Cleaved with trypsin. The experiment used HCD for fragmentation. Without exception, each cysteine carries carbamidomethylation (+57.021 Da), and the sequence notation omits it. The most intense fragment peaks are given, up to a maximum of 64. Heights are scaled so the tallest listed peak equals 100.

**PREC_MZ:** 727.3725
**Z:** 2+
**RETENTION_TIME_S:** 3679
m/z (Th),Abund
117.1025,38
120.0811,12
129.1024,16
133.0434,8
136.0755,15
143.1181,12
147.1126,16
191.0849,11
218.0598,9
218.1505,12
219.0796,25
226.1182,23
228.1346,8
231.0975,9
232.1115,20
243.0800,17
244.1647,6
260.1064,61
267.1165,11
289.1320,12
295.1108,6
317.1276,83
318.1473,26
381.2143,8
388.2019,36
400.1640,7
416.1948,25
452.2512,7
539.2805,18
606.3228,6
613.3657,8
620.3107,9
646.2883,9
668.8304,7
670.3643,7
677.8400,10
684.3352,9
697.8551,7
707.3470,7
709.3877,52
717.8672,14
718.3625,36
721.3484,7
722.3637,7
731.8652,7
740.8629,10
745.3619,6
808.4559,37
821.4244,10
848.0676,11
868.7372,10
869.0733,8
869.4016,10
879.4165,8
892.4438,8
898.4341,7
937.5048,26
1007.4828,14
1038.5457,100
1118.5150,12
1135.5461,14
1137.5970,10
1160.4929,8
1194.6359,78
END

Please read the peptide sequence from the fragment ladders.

The 2+ precursor ion, m/z 727.3725, has neutral mass 1452.730 Da.

Reading from the C-terminal end, the y series starts at water plus a proton (19.018):
y1 147.1126: +128.0948 = K
y2 218.1505: +71.0379 = A
y3 381.2143: +163.0638 = Y
y4 452.2512: +71.0369 = A
y5 539.2805: +87.0293 = S
y7 709.3877: +170.1072 = a mass that would fit A + V, or G + L/I
y8 808.4559: +99.0682 = V
y9 937.5048: +129.0489 = E
y10 1038.5457: +101.0409 = T
y11 1137.5970: +99.0513 = V
y12 1194.6359: +57.0389 = G
What remains between the final y ion and the whole peptide (MH+)? 259.10 = a mass that would fit C(+57.02) + V, or M + Q

b series, reading in from the N-terminus, initial value a proton (1.007):
b2 260.1064: +259.0991 = a mass that would fit C(+57.02) + V, or M + Q
b3 317.1276: +57.0212 = G
b4 416.1948: +99.0672 = V
b6 646.2883: +230.0935 = a mass that would fit E + T, or M + V
b7 745.3619: +99.0736 = V

These steps get as far as [259.0991 Da]GVTEV[170.1072 Da]SAYAK, leaving the gaps open.

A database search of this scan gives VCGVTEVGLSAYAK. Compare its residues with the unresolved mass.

- VC[+57.0215]: calculated 259.099, observed 259.0991
- GL: calculated 170.106, observed 170.1072
The peptide's calculated mass is 1452.728 Da.

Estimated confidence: firm, 99%
Annotation: 147.1126 -> y1; 218.1505 -> y2; 381.2143 -> y3; 452.2512 -> y4; 539.2805 -> y5; 709.3877 -> y7; 808.4559 -> y8; 937.5048 -> y9; 1038.5457 -> y10; 1137.5970 -> y11; 1194.6359 -> y12; 677.8400 -> y13^2; 260.1064 -> b2; 317.1276 -> b3; 416.1948 -> b4; 646.2883 -> b6; 745.3619 -> b7; 129.1024 -> y1-H2O; 668.8304 -> y13-H2O^2; 232.1115 -> a2; 289.1320 -> a3; 388.2019 -> a4; 718.3625 -> p-H2O^2; 218.0598 -> internal-CG; 231.0975 -> internal-TE; 133.0434 -> immonium C(cam); 136.0755 -> immonium Y